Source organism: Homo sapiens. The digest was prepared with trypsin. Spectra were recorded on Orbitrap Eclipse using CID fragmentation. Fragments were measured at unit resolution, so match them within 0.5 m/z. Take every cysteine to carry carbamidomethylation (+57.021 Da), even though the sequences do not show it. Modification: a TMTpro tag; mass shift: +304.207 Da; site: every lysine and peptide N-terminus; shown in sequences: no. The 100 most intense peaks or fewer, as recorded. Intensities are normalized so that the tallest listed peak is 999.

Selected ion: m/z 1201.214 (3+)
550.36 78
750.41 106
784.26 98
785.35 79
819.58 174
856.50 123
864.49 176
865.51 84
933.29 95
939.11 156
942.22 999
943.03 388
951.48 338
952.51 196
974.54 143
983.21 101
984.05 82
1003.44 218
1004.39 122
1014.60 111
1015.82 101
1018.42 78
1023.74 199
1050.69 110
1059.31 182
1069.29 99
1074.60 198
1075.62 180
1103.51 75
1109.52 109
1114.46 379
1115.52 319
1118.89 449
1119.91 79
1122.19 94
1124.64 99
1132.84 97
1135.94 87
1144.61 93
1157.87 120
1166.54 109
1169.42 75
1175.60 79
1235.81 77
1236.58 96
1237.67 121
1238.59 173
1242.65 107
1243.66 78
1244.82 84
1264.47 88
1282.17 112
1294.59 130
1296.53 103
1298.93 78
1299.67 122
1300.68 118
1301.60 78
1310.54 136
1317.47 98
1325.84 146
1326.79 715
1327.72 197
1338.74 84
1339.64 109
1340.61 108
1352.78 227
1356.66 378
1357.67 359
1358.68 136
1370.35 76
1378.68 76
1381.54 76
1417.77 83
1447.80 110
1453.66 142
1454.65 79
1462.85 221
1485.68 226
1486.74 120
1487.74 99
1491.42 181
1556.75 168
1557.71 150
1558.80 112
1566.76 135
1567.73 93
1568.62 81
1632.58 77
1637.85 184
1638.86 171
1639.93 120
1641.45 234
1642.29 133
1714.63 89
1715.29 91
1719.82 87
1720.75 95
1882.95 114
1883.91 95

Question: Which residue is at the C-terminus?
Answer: Arginine, symbol R.

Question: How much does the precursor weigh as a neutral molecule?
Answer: M = (m/z − 1.00728) × 3 = 3600.620 Da.

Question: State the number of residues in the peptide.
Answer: Number of residues: 29.

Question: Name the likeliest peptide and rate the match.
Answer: DSMFAFAYTDLANMYAEGGQYSNAEDIFR
Certainty: near certain, 99%
Not ruled out: none

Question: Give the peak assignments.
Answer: 550.36 is y4, 750.41 is y6, 856.50 is b5, 864.49 is y7, 865.51 is y7+i, 942.22 is b14^2, 951.48 is y8, 952.51 is y8+i, 983.21 is y17^2, 1003.44 is b6, 1004.39 is b6+i, 1014.60 is b15-18^2, 1018.42 is y18^2, 1023.74 is b15^2, 1059.31 is b16^2, 1074.60 is b7, 1114.46 is y9, 1115.52 is y9+i, 1132.84 is y20^2, 1235.81 is b20-18^2, 1237.67 is b8, 1242.65 is y10, 1243.66 is y10+i, 1244.82 is b20^2, 1299.67 is y11, 1300.68 is y11+i, 1338.74 is b9 or y12-18, 1339.64 is y12-17, 1340.61 is y12-17+i, 1356.66 is y12, 1357.67 is y12+i, 1417.77 is b23-18^2, 1453.66 is b10, 1454.65 is b10+i, 1485.68 is y13, 1486.74 is y13+i, 1556.75 is y14, 1557.71 is y14+i, 1566.76 is b11, 1567.73 is b11+i, 1637.85 is b12, 1638.86 is b12+i, 1714.63 is b28^2, 1719.82 is y15, 1720.75 is y15+i, 1882.95 is b14, 1883.91 is b14+i